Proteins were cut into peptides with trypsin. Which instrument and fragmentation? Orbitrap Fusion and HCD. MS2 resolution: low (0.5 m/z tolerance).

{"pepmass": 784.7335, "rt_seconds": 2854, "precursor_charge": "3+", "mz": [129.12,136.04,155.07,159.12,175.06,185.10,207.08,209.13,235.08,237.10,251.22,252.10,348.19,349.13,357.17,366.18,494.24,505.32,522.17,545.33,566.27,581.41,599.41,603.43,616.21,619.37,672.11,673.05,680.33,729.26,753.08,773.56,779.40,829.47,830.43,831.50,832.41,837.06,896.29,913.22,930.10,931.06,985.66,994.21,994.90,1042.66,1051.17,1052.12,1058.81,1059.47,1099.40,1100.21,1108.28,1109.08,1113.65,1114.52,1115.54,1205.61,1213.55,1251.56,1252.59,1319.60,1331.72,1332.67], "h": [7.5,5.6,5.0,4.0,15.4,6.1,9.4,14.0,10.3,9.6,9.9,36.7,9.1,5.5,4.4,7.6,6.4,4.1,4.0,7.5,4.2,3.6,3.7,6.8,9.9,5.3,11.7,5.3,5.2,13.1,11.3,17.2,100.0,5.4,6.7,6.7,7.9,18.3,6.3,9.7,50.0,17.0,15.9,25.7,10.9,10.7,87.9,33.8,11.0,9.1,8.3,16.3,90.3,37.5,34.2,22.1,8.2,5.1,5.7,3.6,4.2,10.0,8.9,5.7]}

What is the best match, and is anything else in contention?
HNNQGESELIVGNLTLNMGRR 99%

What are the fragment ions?
1108.28 y20++ | 1051.17 y19++ | 930.10 y17++ | 252.10 b2 | 994.21 y18++ | 837.06 y15++ | 175.06 y1 | 729.26 y13++ or y6-NH3 | 235.08 b2-NH3 | 616.21 y11++ or y5-NH3 | 348.19 b3-H2O | 366.18 b3 | 830.43 y7-NH3 | 494.24 b4 | 896.29 b8 | 1213.55 y11-NH3 | 829.47 y7-H2O | 680.33 b6 | 566.27 y10++ | 505.32 b9++

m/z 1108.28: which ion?
The annotation at m/z 1108.28 is y20++, which stands for the last 20 residues (NNQGESELIVGNLTLNMGRR), charge 2+.